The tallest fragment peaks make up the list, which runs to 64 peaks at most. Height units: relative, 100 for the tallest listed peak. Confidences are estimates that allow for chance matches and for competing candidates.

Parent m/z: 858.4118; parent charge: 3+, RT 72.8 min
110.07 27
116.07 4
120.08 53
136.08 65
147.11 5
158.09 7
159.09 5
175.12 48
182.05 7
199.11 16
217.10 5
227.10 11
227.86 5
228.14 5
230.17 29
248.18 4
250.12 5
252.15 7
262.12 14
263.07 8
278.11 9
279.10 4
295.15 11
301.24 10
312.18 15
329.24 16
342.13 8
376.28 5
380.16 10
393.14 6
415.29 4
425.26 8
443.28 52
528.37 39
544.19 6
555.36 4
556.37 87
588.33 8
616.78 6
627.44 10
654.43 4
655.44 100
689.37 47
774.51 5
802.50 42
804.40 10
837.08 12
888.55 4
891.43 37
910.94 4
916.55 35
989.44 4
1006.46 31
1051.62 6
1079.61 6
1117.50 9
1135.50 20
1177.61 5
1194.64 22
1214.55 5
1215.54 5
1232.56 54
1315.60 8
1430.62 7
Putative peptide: (tmt)-VNIVFNYDM(ox)PEDSDTYLHR, probability 99%
Modified residues: a TMT 6/10/11-plex tag on the N-terminus and oxidation on M9
Elemental formula: C111[13C]4H170N27[15N]O37S
Calculated monoisotopic mass: 2572.2107 Da
Precursor error: +1.1 ppm
Matched intensity: 94%
Species: Drosophila melanogaster
Observed mass: 2572.214 Da
Identified fragments: 175.12 (y1+) | 312.18 (y2+) | 425.26 (y3+) | 588.33 (y4+) | 689.37 (y5+) | 804.40 (y6+) | 891.43 (y7+) | 1006.46 (y8+) | 1135.50 (y9+) | 1232.56 (y10+) | 616.78 (y10++) | 329.24 (b1+) | 443.28 (b2+) | 556.37 (b3+) | 655.44 (b4+) | 802.50 (b5+) | 916.55 (b6+) | 1079.61 (b7+) | 1194.64 (b8+) | 158.09 (y1-NH3+) | 295.15 (y2-NH3+) | 989.44 (y8-NH3+) | 1117.50 (y9-H2O+) | 1214.55 (y10-H2O+) | 1215.54 (y10-NH3+) | 1315.60 (y11-CH4SO+) | 1430.62 (y12-CH4SO+) | 1177.61 (b8-NH3+) | 301.24 (a1+) | 415.29 (a2+) | 528.37 (a3+) | 627.44 (a4+) | 774.51 (a5+) | 888.55 (a6+) | 1051.62 (a7+) | 837.08 (precursor-CH4SO+++) | 199.11 (int PE-CO) | 227.10 (int PE) | 228.14 (int NI) | 250.12 (int NY-CO) | 262.12 (int FN) | 263.07 (int DM(ox)) | 278.11 (int NY) | 279.10 (int YD) | 342.13 (int PED) | 393.14 (int NYD) | 544.19 (int PEDSD) | 110.07 (Imm-H) | 120.08 (Imm-F) | 136.08 (Imm-Y) | 230.17 (whole tag)

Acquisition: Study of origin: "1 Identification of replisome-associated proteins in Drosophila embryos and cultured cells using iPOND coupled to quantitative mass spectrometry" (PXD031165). The sample was sourced from Drosophila melanogaster. The proteins had been digested by trypsin. Note that fragmentation was by HCD.